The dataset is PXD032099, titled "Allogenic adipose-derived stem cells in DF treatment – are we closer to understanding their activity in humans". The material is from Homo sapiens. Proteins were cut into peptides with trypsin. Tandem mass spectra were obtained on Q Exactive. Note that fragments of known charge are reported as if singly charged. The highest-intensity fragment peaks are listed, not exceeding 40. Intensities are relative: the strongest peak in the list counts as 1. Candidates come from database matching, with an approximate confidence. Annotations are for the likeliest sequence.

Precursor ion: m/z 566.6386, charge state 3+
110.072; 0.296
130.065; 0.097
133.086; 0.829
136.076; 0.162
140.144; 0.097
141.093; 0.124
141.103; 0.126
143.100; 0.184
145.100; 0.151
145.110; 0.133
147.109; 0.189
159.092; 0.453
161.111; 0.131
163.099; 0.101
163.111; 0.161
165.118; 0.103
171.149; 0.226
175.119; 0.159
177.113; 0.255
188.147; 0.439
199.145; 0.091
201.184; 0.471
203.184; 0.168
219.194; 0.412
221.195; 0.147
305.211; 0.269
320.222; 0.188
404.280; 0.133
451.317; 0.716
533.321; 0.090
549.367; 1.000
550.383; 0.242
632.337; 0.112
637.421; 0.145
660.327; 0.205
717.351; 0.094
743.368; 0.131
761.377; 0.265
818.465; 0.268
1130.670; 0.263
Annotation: Imm-W (159.092), cleaved tag (305.211), y1 (451.317), y2 (550.383), a6 (632.337), y3 (637.421), b6 (660.327), b7-H2O (743.368), b7 (761.377)
Sequence: RSDTSLTWNSVK[iTRAQ8plex]
Probability: 90%
Calculated mass: 1696.9051 Da | Mass error: -6.5 ppm | Matched intensity: 26% | Cleavages seen: 5 of 11 | Protein's organism: Homo sapiens